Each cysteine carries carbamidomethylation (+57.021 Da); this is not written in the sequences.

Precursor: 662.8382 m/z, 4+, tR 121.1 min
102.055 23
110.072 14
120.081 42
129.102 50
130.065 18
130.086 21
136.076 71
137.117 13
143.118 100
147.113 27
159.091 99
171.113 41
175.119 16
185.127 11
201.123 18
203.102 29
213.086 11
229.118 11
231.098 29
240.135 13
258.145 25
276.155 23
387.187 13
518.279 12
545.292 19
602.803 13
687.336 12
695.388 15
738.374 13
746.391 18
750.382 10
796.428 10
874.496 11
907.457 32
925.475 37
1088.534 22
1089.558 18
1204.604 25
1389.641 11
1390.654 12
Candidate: AVTELGRPAAEYWN(+0.98)SQKDILEEK, 90%
Calculated monoisotopic mass: 2647.3130 Da | Mass error: +4.0 ppm | Taxon: Homo sapiens
Explained peaks:
a2+	143.118
Imm-W	159.091
Imm-Y	136.076
y1-H2O+	129.102
b2+	171.113
internal TE	231.098
y3++	203.102
y1+	147.113
y2-H2O+	258.145
y10+	1204.604
Imm-E	102.055
y2+	276.155
y1-NH3+	130.086
y9++	545.292
y6+	746.391
internal VT	201.123
y10++	602.803
y3-H2O+	387.187
internal PAA	240.135
y4+	518.279
y11-NH3++	687.336
internal TE-H2O	213.086
internal DI	229.118

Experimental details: Taxon: Homo sapiens. Sample details: material: breast tumour tissue (FFPE) spiked with super-SILAC mix. Proteins were subjected to digestion with trypsin. The spectra were recorded with HCD fragmentation.